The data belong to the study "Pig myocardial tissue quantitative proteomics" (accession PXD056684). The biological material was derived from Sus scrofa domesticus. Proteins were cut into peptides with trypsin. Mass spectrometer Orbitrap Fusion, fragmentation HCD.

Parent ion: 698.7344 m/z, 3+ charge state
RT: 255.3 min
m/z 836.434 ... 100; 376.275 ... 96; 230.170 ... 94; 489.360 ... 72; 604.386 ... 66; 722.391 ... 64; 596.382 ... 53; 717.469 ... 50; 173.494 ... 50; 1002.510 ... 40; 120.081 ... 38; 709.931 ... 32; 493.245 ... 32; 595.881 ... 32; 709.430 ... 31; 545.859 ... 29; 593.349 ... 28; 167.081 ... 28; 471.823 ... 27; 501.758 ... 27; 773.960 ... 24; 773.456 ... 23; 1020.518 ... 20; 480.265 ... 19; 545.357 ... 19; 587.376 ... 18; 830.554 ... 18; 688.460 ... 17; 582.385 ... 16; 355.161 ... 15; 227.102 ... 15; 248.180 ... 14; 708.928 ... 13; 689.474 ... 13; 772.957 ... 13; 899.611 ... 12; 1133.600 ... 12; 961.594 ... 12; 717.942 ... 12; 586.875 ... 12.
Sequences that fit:
#1 [+229.1629]-SYLENPSLMLLDLK[+229.1629] (99%)
Mods: a TMT 6/10/11-plex tag on the N-terminus and a TMT 6/10/11-plex tag on K14 | Formula: C90[13C]8H162N18[15N]2O27S | Calculated monoisotopic mass: 2093.1848 Da | Share of listed intensity explained: 53% | Precursor neutral mass: 2093.181 Da
Ion assignments: b5 at 836.43, y1 at 376.28, cleaved tag at 230.17, y2 at 489.36, y3 at 604.39, b4 at 722.39, y4 at 717.47, b7-H2O at 1002.51, b3 at 593.35, b7 at 1020.52, b2 at 480.27, y5 at 830.55, b8 at 1133.60, y6 at 961.59